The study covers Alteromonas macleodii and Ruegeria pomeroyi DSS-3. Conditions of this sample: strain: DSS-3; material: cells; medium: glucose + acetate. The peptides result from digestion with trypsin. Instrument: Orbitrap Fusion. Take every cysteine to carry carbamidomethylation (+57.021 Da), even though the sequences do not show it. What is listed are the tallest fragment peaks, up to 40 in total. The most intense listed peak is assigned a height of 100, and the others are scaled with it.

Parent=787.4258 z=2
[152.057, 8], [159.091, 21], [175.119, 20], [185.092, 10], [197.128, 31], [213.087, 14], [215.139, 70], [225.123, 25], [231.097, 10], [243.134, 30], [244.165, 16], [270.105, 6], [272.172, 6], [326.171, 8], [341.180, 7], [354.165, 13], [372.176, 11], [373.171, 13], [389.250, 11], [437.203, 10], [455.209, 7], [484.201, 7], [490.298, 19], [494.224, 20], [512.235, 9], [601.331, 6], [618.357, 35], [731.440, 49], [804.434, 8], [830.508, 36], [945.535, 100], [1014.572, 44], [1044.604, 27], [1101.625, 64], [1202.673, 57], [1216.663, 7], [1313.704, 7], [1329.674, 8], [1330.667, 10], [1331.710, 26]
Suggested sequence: ELETGVDVIQTTLR, secure
Formula: C67H116N18O25 | Calculated monoisotopic mass: 1572.8359 Da | Precursor mass error: +0.7 ppm | Matched intensity: 74% | Organism: Ruegeria pomeroyi
Annotation:
y1	175.119
y3	389.250
y4	490.298
y5	618.357
y6	731.440
y7	830.508
y8	945.535
y9	1044.604
y10	1101.625
y11	1202.673
y12	1331.710
b2	243.134
b3	372.176
y5-17	601.331
y12-18	1313.704
b2-18	225.123
b3-18	354.165
b4-18	455.209
b5-18	512.235
a2	215.139
ET-18 internal	213.087
ET internal	231.097
TGVD internal	373.171